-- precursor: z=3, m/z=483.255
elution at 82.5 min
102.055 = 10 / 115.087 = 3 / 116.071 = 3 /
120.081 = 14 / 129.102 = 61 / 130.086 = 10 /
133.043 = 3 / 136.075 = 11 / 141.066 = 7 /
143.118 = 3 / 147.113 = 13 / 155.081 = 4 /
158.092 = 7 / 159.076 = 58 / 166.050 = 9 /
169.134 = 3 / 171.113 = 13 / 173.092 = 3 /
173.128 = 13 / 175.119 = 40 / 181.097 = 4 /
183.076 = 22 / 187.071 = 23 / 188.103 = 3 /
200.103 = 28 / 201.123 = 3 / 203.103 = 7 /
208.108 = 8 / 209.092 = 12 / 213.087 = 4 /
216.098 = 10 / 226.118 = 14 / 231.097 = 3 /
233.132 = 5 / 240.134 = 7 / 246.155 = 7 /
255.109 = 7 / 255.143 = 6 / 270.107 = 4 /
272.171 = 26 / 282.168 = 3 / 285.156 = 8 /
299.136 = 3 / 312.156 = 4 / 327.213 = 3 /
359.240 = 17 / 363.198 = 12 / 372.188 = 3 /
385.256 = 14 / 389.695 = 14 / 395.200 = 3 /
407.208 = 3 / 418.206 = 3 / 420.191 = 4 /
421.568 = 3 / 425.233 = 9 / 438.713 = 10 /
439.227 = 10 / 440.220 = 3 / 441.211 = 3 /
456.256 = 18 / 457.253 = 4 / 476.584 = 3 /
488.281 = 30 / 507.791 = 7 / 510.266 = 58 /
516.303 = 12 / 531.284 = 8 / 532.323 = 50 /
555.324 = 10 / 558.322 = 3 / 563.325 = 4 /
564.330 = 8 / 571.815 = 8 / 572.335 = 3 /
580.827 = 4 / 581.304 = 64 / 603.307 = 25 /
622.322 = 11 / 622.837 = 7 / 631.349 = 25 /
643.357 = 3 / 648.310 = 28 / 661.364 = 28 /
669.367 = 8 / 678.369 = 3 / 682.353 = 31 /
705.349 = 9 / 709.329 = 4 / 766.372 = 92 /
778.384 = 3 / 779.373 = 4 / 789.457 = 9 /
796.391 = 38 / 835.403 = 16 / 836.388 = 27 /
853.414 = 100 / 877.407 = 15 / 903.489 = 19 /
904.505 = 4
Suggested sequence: DATEKNKEFLPR (confident)
Modified residues: none
Cleavages seen: 10 of 11
Species: Homo sapiens
Order not shown by the fragments: D1-A2
Peak annotations: 102.055 [imm E] | 120.081 [imm F] | 158.092 [y1-NH3] | 159.076 [a2] | 175.119 [y1] | 187.071 [b2] | 255.143 [y2-NH3] | 270.107 [b3-H2O] | 272.171 [y2] | 372.188 [internal-EKN] | 385.256 [y3] | 507.791 [y8-NH3++] | 516.303 [y8++] | 532.323 [y4] | 571.815 [y9-H2O++] | 580.827 [y9++] | 622.837 [y10-NH3++] | 631.349 [y10++] | 643.357 [y5-H2O] | 661.364 [y5] | 789.457 [y6] | 903.489 [y7]

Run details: Derived from Homo sapiens. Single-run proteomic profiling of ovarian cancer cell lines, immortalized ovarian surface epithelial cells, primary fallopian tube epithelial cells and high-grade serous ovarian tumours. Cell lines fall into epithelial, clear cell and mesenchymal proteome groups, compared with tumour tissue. Sample conditions: material: cell line; strain: PEO4. Proteins were proteolysed with trypsin. Fragmentation = HCD.